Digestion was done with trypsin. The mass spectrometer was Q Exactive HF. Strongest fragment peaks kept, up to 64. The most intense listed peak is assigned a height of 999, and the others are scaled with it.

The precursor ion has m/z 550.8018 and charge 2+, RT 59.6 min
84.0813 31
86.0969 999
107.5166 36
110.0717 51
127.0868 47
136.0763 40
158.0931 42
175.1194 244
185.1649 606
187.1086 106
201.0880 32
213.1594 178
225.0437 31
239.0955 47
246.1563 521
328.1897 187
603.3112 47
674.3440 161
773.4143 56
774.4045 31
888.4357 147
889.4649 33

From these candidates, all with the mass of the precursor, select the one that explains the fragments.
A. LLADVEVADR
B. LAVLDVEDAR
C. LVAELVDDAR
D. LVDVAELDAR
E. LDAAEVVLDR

D fits best. Match counts for b and y ions: 1 for A, 2 for B, 4 for C, 8 for D and 1 for E.

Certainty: confident, 99%
Annotation: 86.10 is imm. L/I, 158.09 is y1-NH3, 175.12 is y1, 185.16 is a2, 201.09 is int(AE), 213.16 is b2, 246.16 is y2, 328.19 is b3, 603.31 is y5, 674.34 is y6, 773.41 is y7, 888.44 is y8